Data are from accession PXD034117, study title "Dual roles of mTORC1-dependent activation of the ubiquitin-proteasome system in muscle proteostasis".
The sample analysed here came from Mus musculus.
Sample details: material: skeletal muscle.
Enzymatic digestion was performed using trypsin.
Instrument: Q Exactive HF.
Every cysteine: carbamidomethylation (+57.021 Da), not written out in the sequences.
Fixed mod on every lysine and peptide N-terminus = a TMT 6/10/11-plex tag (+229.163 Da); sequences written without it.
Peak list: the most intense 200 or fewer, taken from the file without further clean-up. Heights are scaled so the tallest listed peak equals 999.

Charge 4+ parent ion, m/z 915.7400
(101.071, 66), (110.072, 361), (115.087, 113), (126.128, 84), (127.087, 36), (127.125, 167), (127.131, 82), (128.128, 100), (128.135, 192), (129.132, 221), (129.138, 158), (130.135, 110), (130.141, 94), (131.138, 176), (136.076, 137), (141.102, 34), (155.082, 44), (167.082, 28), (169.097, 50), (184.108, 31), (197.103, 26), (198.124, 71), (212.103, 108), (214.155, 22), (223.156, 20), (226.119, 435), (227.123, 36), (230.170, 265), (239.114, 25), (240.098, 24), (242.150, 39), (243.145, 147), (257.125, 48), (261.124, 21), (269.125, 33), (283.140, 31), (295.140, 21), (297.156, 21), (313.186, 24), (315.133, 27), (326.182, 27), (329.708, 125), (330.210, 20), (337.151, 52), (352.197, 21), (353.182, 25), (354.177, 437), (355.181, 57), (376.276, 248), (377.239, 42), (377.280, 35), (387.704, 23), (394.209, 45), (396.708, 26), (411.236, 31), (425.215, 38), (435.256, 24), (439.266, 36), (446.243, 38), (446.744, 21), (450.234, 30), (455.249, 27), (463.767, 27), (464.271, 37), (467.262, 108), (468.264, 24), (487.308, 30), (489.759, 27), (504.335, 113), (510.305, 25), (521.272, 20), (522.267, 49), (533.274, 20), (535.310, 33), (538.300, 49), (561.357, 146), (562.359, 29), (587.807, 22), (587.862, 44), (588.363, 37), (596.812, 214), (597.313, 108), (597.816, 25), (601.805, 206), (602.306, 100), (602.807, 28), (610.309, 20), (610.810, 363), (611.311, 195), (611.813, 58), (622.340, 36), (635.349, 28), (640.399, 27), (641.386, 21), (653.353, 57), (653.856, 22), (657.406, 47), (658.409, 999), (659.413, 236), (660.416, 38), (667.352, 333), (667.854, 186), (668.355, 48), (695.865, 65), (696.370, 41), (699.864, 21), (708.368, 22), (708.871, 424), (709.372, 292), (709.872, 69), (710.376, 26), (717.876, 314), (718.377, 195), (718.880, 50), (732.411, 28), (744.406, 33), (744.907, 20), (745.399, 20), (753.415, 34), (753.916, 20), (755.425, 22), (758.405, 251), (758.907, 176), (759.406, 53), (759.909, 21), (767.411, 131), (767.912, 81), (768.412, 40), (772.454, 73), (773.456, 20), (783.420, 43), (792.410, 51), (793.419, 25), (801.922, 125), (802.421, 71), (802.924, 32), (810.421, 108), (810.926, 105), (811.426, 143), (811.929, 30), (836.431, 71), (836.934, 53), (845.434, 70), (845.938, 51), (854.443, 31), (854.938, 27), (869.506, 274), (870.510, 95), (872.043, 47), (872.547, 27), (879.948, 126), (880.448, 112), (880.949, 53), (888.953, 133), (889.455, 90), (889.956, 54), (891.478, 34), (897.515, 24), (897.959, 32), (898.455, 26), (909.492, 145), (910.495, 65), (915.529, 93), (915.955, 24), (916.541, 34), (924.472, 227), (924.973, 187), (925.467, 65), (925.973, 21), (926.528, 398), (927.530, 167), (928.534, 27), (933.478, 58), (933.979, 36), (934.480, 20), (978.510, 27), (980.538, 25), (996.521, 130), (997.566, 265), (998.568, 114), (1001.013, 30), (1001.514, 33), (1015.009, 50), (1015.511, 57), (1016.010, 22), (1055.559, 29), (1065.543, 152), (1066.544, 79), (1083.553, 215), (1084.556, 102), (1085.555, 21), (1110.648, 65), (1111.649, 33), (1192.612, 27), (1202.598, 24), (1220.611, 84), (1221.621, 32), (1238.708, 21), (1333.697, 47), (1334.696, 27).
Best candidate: FSASSTVSSHITVSSSAYPAPQQLAGPNPGQK, probability 99%
Molecular formula: C155[13C]8H257N41[15N]2O52
Theoretical neutral mass: 3658.8997 Da
Precursor mass error: +8.5 ppm
Intensity explained: 84%
Backbone bonds with an ion: 27 of 31
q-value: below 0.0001
Taxon: Mus musculus
Neutral mass: 3658.931 Da
Labelled peaks: 376.276 is y1; 504.335 is y2; 561.357 is y3; 658.409 is y4; 329.708 is y4²⁺; 772.454 is y5; 869.506 is y6; 435.256 is y6²⁺; 926.528 is y7; 463.767 is y7²⁺; 997.566 is y8; 1110.648 is y9; 1238.708 is y10; 732.411 is y12²⁺; 377.239 is b1; 464.271 is b2; 535.310 is b3; 622.340 is b4; 810.421 is b6; 909.492 is b7; 996.521 is b8; 1083.553 is b9; 1220.611 is b10; 610.810 is b10²⁺; 1333.697 is b11; 667.352 is b11²⁺; 717.876 is b12²⁺; 767.411 is b13²⁺; 854.443 is b15²⁺; 897.959 is b16²⁺; 933.478 is b17²⁺; 1015.009 is b18²⁺; 487.308 is y2-NH3; 640.399 is y4-H2O; 641.386 is y4-NH3; 755.425 is y5-NH3; 455.249 is y7-NH3²⁺; 980.538 is y8-NH3; 792.410 is b6-H2O; 891.478 is b7-H2O; 978.510 is b8-H2O; 1065.543 is b9-H2O; 1202.598 is b10-H2O; 601.805 is b10-H2O²⁺; 708.871 is b12-H2O²⁺; 758.405 is b13-H2O²⁺; 801.922 is b14-H2O²⁺; 845.434 is b15-H2O²⁺; 888.953 is b16-H2O²⁺; 924.472 is b17-H2O²⁺; 1055.559 is a9; 1192.612 is a10; 127.087 is internal GP-CO; 141.102 is internal PA-CO; 155.082 is internal GP; 169.097 is internal PA; 184.108 is internal PN-CO; 198.124 is internal PQ-CO; 212.103 is internal PN; 214.155 is internal QL-CO; 226.119 is internal PQ; 242.150 is internal QL; 257.125 is internal QQ; 261.124 is internal YP; 269.125 is internal GPN; 283.140 is internal PGQ; 297.156 is internal APQ; 313.186 is internal QLA; 352.197 is internal HIT; 354.177 is internal PQQ; 394.209 is internal PAPQ; 425.215 is internal SSHI; 467.262 is internal PQQL; 522.267 is internal PAPQQ; 538.300 is internal PQQLA; 635.349 is internal PAPQQL; 101.071 is Q immonium; 110.072 is H immonium; 136.076 is Y immonium; 230.170 is tag ion; 126.128 is tag reporter; 127.125 is tag reporter; 127.131 is tag reporter; 128.128 is tag reporter; 128.135 is tag reporter; 129.132 is tag reporter; 129.138 is tag reporter; 130.135 is tag reporter; 130.141 is tag reporter; 131.138 is tag reporter; 227.123 is internal PQ 13C; 330.210 is y4²⁺ 13C; 355.181 is internal PQQ 13C; 377.280 is y1 13C; 468.264 is internal PQQL 13C; 562.359 is y3 13C; 602.306 is b10-H2O²⁺ 13C; 602.807 is b10-H2O²⁺ 13C2; 611.311 is b10²⁺ 13C; 611.813 is b10²⁺ 13C2; 659.413 is y4 13C; 660.416 is y4 13C2; 667.854 is b11²⁺ 13C; 668.355 is b11²⁺ 13C2; 709.372 is b12-H2O²⁺ 13C; 709.872 is b12-H2O²⁺ 13C2; 710.376 is b12-H2O²⁺ 13C3; 718.377 is b12²⁺ 13C; 718.880 is b12²⁺ 13C2; 758.907 is b13-H2O²⁺ 13C; 759.406 is b13-H2O²⁺ 13C2; 759.909 is b13-H2O²⁺ 13C3; 767.912 is b13²⁺ 13C; 768.412 is b13²⁺ 13C2; 773.456 is y5 13C; 793.419 is b6-H2O 13C; 802.421 is b14-H2O²⁺ 13C; 802.924 is b14-H2O²⁺ 13C2; 845.938 is b15-H2O²⁺ 13C; 854.938 is b15²⁺ 13C; 870.510 is y6 13C; 889.455 is b16-H2O²⁺ 13C; 889.956 is b16-H2O²⁺ 13C2; 898.455 is b16²⁺ 13C; 910.495 is b7 13C; 924.973 is b17-H2O²⁺ 13C; 925.467 is b17-H2O²⁺ 13C2; 925.973 is b17-H2O²⁺ 13C3; 927.530 is y7 13C; 928.534 is y7 13C2; 933.979 is b17²⁺ 13C; 934.480 is b17²⁺ 13C2; 998.568 is y8 13C; 1015.511 is b18²⁺ 13C; 1016.010 is b18²⁺ 13C2; 1066.544 is b9-H2O 13C; 1084.556 is b9 13C; 1085.555 is b9 13C2; 1111.649 is y9 13C; 1221.621 is b10 13C; 1334.696 is b11 13C